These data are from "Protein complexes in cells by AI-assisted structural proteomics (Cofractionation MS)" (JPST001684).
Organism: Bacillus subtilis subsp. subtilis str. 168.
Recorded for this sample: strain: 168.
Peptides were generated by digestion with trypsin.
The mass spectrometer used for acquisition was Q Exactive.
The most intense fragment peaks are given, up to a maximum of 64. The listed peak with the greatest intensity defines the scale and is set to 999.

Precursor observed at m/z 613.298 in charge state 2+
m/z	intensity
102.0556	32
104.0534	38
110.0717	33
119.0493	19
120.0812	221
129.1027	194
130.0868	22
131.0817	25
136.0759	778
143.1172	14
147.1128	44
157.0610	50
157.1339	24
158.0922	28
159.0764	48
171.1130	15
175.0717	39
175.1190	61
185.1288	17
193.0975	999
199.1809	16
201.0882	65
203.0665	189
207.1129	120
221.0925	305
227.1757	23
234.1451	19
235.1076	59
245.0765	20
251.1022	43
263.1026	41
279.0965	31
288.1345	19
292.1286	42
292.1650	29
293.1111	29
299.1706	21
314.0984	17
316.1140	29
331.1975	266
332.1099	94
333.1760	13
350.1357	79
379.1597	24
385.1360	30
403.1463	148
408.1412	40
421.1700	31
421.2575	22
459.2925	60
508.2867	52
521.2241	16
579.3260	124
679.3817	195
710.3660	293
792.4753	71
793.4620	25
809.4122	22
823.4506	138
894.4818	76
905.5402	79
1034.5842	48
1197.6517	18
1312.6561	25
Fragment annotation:
102.0556 imm E
104.0534 imm M
120.0812 imm F
158.0922 y1-NH3
175.0717 a2
175.1190 y1
203.0665 b2
314.0984 b3-H2O
316.1140 int. DEA
332.1099 b3
385.1360 b4-H2O
403.1463 b4
421.2575 y3
508.2867 y4
579.3260 y5
710.3660 y6
823.4506 y7
894.4818 y8
Call: SDEAIMASFVR (confidence 99%)
Mods: none
Bonds covered: 8 of 10
Protein: Surfactin synthase subunit 1 (srfAA, P27206)
Species: Bacillus subtilis
Stretches of unproven order: S1-D2, F9-V10